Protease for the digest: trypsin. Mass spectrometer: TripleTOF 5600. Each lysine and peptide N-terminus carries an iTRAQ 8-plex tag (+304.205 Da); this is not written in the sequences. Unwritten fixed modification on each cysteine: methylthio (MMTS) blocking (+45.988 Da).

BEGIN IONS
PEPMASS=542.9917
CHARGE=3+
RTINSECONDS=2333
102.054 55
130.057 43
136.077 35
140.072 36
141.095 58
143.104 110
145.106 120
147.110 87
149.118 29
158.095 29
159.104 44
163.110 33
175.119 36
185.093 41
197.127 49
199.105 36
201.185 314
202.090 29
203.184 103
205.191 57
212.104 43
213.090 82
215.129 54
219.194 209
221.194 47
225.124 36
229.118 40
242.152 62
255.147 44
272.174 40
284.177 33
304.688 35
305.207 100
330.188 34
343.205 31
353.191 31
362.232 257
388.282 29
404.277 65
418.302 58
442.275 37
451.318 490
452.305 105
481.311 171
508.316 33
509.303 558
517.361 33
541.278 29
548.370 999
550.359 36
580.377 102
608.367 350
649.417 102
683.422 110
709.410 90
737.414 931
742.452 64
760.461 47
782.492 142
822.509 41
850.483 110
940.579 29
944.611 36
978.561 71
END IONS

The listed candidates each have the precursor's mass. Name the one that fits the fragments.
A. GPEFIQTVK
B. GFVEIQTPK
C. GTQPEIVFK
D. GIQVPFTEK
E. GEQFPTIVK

Answer: B

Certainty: 0.99
Explained peaks: 548.370: y2; 737.414: b4; 509.303: b2; 451.318: y1; 608.367: b3; 362.232: b1; 481.311: a2; 850.483: b5; 580.377: a3; 649.417: y3; 978.561: b6; 242.152: internal IQ; 102.054: imm(E); 760.461: y4-NH3; 229.118: internal VE; 199.105: internal TP